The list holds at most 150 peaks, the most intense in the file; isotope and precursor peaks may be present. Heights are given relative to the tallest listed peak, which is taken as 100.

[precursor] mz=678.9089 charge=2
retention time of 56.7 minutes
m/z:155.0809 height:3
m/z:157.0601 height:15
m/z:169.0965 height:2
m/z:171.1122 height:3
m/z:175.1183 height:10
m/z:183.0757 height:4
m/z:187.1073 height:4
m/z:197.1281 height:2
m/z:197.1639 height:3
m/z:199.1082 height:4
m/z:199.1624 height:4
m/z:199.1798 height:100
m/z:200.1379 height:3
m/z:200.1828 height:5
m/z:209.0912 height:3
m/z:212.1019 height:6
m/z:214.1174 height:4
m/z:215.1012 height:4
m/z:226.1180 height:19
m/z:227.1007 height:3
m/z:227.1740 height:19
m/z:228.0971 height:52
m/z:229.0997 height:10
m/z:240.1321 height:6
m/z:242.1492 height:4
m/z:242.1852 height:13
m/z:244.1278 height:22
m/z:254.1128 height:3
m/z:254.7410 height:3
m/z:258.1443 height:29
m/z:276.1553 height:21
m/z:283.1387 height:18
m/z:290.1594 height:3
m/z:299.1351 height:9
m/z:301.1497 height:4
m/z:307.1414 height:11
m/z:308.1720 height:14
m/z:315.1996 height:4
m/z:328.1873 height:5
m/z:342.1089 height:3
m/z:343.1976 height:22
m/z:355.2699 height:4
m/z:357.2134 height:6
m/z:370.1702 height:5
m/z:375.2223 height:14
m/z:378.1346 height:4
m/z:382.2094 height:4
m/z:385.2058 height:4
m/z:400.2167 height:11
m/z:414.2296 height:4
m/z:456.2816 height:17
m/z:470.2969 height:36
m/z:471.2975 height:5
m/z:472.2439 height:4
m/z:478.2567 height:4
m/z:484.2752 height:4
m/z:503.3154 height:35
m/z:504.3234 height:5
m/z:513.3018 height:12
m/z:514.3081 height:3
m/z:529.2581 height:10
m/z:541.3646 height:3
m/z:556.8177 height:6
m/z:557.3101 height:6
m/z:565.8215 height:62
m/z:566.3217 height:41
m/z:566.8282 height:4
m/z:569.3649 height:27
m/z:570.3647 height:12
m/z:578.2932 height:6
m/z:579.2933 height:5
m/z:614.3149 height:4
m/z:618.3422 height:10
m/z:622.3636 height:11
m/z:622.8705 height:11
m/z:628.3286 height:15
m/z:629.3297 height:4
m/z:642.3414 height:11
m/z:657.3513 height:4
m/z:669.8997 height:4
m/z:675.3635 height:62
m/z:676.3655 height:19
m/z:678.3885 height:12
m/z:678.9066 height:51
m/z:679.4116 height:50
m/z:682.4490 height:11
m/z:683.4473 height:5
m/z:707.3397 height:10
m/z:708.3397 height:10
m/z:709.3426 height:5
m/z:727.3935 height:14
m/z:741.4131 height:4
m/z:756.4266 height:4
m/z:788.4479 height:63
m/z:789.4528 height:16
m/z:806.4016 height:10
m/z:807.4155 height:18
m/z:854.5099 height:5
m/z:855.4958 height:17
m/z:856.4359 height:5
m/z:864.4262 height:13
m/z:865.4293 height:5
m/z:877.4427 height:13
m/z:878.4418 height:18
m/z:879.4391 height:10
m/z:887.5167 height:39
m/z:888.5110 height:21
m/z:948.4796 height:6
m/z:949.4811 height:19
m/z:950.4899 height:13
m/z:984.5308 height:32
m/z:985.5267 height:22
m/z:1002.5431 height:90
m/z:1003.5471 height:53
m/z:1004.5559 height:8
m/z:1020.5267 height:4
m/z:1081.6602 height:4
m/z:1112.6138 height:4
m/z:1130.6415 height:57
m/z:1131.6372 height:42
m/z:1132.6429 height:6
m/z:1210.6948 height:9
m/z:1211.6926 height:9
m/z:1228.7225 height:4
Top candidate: not identified
Precursor neutral mass: 1355.803 Da

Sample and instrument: Proteolysis: trypsin. Instrument: Q Exactive.